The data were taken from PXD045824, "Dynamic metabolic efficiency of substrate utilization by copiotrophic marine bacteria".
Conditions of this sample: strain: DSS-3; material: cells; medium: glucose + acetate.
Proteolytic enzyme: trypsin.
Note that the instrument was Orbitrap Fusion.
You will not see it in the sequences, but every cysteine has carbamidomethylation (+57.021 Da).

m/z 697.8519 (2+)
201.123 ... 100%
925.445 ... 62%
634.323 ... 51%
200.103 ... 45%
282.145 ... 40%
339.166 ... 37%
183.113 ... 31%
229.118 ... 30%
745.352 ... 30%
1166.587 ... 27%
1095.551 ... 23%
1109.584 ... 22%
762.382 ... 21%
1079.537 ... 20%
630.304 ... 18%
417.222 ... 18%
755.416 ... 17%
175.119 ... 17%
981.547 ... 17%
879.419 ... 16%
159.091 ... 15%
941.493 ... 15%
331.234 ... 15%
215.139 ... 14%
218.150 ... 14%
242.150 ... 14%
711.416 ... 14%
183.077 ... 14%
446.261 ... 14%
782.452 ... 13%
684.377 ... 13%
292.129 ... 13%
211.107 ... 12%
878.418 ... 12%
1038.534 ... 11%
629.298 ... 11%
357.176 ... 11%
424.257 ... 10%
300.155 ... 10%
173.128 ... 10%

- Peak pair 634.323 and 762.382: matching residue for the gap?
  Here the gap is 128.059, a match for glutamine (Q) with its residue mass of 128.059.

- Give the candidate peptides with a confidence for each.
  EVAGLYQGMDLAK, confident, 99%

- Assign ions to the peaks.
  201.123 = a2, 211.107 = b2-H2O, 218.150 = y2, 229.118 = b2, 242.150 = internal AGL, 282.145 = b3-H2O, 292.129 = internal YQ, 300.155 = b3, 331.234 = y3, 339.166 = b4-H2O, 357.176 = b4, 446.261 = y4, 634.323 = y6, 745.352 = y7-NH3, 762.382 = y7, 925.445 = y8, 1038.534 = y9, 1095.551 = y10, 1166.587 = y11

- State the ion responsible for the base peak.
  The ion at m/z 201.123 is a2, corresponding to the first 2 residues (EV), charge 1+, minus CO.

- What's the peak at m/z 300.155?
  The signal at m/z 300.155 corresponds to b3, namely the first 3 residues (EVA), charge 1+.